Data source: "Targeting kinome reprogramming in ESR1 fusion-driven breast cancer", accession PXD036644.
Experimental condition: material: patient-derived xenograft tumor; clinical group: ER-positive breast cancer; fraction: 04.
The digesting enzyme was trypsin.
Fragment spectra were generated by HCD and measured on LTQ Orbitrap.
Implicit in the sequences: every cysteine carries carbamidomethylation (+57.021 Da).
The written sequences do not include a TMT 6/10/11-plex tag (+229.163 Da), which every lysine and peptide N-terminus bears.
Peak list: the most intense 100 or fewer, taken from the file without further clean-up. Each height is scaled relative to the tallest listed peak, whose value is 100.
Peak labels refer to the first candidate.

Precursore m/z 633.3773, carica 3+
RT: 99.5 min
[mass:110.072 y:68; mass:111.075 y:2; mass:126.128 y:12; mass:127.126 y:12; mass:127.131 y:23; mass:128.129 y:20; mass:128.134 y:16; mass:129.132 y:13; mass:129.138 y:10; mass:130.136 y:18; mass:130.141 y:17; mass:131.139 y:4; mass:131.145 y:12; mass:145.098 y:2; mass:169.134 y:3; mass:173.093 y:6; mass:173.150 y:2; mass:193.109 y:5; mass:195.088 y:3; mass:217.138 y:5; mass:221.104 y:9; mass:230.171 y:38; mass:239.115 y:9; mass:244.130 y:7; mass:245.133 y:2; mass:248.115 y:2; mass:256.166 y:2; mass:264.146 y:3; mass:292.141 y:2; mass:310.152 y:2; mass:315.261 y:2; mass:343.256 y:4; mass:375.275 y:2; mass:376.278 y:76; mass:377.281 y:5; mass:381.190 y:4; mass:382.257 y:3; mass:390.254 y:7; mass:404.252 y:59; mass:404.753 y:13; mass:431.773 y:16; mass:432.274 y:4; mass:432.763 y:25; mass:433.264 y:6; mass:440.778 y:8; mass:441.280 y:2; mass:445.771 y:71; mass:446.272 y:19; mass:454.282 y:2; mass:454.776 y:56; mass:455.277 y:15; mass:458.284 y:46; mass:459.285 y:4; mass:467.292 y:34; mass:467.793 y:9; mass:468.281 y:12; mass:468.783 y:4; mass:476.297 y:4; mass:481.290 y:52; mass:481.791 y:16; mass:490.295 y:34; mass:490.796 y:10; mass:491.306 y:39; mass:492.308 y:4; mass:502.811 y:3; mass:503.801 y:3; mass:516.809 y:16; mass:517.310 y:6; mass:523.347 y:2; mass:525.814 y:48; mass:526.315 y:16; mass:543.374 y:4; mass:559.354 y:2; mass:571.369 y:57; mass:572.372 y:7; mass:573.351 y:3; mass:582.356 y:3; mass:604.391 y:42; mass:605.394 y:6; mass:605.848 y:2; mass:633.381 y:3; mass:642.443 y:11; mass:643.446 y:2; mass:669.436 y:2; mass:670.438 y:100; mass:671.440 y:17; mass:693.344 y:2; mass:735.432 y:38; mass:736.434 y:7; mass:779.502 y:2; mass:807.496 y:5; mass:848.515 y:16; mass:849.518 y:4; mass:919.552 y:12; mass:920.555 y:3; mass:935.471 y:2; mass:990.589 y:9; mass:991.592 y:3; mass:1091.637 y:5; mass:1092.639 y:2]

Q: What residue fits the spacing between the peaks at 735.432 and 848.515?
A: The residue mass of leucine or isoleucine (L/I) is 113.084, which matches the gap of 113.083.

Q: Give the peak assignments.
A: 670.438 b4, 376.278 y1, 445.771 b6-H2O²⁺, 110.072 imm H, 404.252 b5²⁺, 571.369 b3, 454.776 b6²⁺, 481.290 b7-H2O²⁺, 525.814 b8²⁺, 458.284 b2, 604.391 y3, 491.306 y2, 735.432 y4, 230.171 whole tag, 490.295 b7²⁺, 127.131 tag reporter, 128.129 tag reporter, 446.272 b6-H2O²⁺ 13C, 130.136 tag reporter, 130.141 tag reporter, 671.440 b4 13C, 848.515 y5, 516.809 b8-H2O²⁺, 128.134 tag reporter, 526.315 b8²⁺ 13C, 481.791 b7-H2O²⁺ 13C, 455.277 b6²⁺ 13C, 404.753 b5²⁺ 13C, 129.132 tag reporter, 919.552 y6, 126.128 tag reporter, 127.126 tag reporter, 131.145 tag reporter, 642.443 a4, 490.796 b7²⁺ 13C, 129.138 tag reporter, 221.104 int HT-H2O, 239.115 int HT, 990.589 y7, 736.434 y4 13C, 244.130 int TAA, 572.372 b3 13C, 173.093 int TA, 517.310 b8-H2O²⁺ 13C, 605.394 y3 13C, 377.281 y1 13C, 217.138 int LM-CO, 807.496 b5, 1091.637 y8, 849.518 y5 13C, 131.139 tag reporter, 381.190 int HTAA, 543.374 a3, 459.285 b2 13C, 343.256 b1, 492.308 y2 13C, 920.555 y6 13C, 633.381 prec³⁺, 573.351 b9-H2O²⁺, 991.592 y7 13C, 582.356 b9²⁺, 310.152 int HTA, 245.133 int LM, 256.166 int AAL, 643.446 a4 13C, 292.141 int HTA-H2O, 315.261 a1, 145.098 int TA-CO, 779.502 a5, 605.848 y9-H2O²⁺, 111.075 imm H 13C, 1092.639 y8 13C

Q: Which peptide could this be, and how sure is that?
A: LDLVHTAALMLDK 0.99

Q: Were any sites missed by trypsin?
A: Zero missed sites.